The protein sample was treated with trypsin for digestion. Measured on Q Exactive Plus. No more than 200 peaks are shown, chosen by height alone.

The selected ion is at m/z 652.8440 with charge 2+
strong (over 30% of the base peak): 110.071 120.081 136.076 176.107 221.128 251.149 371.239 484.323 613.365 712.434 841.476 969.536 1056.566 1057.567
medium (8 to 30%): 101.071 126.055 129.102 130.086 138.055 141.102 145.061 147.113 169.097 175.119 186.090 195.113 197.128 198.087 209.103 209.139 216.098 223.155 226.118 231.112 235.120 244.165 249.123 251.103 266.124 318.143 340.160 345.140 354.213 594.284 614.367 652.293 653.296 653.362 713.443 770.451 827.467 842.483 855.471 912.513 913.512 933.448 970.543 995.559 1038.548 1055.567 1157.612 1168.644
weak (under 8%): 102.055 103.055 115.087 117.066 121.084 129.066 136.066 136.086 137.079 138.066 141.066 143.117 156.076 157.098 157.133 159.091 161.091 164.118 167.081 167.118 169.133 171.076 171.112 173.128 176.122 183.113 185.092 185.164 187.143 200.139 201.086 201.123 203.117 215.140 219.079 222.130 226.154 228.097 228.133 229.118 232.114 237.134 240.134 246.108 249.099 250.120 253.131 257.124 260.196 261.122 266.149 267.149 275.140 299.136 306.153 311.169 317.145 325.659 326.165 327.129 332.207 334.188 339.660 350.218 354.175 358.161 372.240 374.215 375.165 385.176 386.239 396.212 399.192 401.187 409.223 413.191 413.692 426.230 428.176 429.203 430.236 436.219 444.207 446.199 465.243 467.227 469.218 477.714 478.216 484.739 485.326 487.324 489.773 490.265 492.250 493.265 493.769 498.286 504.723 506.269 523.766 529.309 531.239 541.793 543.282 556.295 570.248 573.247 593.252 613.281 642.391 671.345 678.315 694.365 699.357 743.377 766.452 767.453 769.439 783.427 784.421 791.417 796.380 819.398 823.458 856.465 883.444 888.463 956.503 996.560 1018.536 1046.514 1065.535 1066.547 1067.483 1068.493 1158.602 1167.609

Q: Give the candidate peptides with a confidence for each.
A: FTSGAEVEIPVR
Probability correct: 99%
Other contenders: none

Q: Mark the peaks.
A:
y10: 1056.566
imm F: 120.081
y6: 712.434
a2: 221.128
y7: 841.476
y3: 371.239
y10+i: 1057.567
y5: 613.365
y9: 969.536
y4: 484.323
b2: 249.123
b2-H2O: 231.112
y8: 912.513
y1: 175.119
y7+i: 842.483
int(GA-CO): 101.071
b3-H2O: 318.143
y9+i: 970.543
y3-NH3: 354.213
y11: 1157.612
y5+i: 614.367
y6+i: 713.443
int(SGA): 216.098
int(SG): 145.061
int(SGA-H2O): 198.087
y10-H2O: 1038.548
int(PV): 197.128
int(SGAE): 345.140
y8+i: 913.512
int(TSGA): 317.145
int(GA): 129.066
imm F+i: 121.084
int(PV-CO): 169.133
y7-H2O: 823.458
imm E: 102.055
int(TSG-H2O): 228.097
y3+i: 372.240
b5-H2O: 446.199
y4+i: 485.326
int(EV): 229.118
int(AE): 201.086
b2-H2O+i: 232.114
b6: 593.252
int(EV-CO): 201.123
int(EVE): 358.161
b4-H2O: 375.165
int(SG-CO): 117.066
int(TSG): 246.108
a2+i: 222.130
y1+i: 176.122

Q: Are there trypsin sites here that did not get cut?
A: No, none.

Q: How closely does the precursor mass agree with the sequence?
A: The mass error is -2.9 ppm, as the calculated m/z is 652.8459.

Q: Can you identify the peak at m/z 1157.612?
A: m/z 1157.612 represents y11, namely the last 11 residues (TSGAEVEIPVR), charge 1+.

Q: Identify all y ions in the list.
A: y1, y3, y4, y5, y6, y7, y8, y9, y10 and y11.